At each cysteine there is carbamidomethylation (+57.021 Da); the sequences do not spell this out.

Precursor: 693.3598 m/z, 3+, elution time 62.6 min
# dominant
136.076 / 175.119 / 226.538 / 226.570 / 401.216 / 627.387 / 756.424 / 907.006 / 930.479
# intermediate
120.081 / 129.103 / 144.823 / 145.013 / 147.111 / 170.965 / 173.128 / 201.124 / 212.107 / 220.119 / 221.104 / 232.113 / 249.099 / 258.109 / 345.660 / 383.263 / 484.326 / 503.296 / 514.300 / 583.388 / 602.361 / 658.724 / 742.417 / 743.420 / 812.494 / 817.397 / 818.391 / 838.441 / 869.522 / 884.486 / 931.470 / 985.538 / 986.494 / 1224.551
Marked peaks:
y1 +R: 175.119
y3 +PE: 401.216
y4 +I: 514.300
y5 +I: 627.387
y6 +E: 756.424
y7 +Q: 884.486
y8 +T: 985.538
b7: 817.397
b8 +I: 930.479
imm. Y: 136.076
Assignment: KSETEELIYTQEIIPER [high]
Modifications: none; Calculated monoisotopic mass: 2077.0579 Da; Error: -0.2 ppm; Neutral mass: 2077.058 Da; Stretches of unproven order: K1-L7, P15-E16

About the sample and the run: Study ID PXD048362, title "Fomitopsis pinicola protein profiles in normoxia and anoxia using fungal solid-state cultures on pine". Species of origin: Fomitopsis pinicola. For digestion, trypsin was used. The instrument used was Orbitrap Exploris 480.